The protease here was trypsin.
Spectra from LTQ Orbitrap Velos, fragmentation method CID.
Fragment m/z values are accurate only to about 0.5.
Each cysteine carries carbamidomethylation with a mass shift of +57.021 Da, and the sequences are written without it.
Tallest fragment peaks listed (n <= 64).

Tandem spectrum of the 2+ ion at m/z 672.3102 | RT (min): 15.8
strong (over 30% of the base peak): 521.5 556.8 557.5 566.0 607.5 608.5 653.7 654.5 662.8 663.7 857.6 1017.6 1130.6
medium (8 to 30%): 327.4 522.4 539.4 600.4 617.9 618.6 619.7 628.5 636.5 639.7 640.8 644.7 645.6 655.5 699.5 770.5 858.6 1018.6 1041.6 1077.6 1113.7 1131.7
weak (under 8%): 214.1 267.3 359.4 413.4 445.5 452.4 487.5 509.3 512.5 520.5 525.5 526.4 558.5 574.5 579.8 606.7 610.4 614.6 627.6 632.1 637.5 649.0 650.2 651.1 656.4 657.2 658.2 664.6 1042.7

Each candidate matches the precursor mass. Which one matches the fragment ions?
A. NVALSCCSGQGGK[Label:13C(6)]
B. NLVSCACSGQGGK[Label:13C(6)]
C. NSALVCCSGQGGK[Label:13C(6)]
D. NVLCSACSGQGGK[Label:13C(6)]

Option D. Matched b and y ions by option: 9 for A, 12 for B, 6 for C and 16 for D.

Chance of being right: 0.99
Annotation: 663.7: p-H2O++; 566.0: y11++; 557.5: b5-NH3; 1017.6: y10; 1130.6: y11; 857.6: y9; 699.5: y7; 1018.6: y10 iso1; 628.5: b6-NH3; 1131.7: y11 iso1; 327.4: b3; 1113.7: y11-NH3; 770.5: y8; 539.4: y6; 1077.6: b10; 858.6: y9 iso1; 627.6: b6-H2O; 214.1: b2; 487.5: b4; 574.5: b5; 558.5: b5-NH3 iso1; 267.3: y3; 452.4: y5; 509.3: y10++